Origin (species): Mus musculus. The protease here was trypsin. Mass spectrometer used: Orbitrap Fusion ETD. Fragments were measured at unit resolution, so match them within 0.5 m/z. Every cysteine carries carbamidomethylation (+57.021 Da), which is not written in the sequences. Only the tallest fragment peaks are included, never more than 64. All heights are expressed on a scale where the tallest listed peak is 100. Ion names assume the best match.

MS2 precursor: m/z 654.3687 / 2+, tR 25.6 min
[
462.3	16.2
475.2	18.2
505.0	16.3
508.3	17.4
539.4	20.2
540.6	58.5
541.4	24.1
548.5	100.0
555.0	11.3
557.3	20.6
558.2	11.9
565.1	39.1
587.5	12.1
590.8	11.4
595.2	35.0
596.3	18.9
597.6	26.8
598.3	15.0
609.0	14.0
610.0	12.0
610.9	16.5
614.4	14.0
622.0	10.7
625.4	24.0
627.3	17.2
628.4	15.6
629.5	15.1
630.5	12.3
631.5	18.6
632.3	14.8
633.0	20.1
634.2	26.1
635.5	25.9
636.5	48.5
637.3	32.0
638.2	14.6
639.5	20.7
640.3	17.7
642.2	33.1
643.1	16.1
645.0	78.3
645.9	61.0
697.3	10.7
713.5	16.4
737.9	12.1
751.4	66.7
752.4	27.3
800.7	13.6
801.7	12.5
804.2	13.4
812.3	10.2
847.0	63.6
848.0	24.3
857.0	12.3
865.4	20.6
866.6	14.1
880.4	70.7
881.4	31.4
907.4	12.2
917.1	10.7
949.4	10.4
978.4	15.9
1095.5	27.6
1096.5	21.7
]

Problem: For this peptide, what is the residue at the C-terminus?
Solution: R, that is, arginine.

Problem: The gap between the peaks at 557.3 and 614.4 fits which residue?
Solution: The observed gap, 57.1, agrees with the residue mass of glycine (G), 57.0.

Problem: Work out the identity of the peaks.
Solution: y4+ at 508.3 | y10++ at 548.5 | b5+ at 557.3 | y5+ at 595.2 | b6+ at 614.4 | prec-H2O++ at 645.0 | y7+ at 751.4 | y7+ M+1 at 752.4 | y8+ at 880.4 | y8+ M+1 at 881.4 | y10+ at 1095.5 | y10+ M+1 at 1096.5

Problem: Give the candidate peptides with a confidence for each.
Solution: IVSKEGVSGLYR (prob. 99%)

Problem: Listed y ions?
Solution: y4, y5, y7, y8 and y10.

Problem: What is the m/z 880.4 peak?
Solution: The peak at m/z 880.4 is assigned to y8+, which represents the last 8 residues (EGVSGLYR), charge 1+.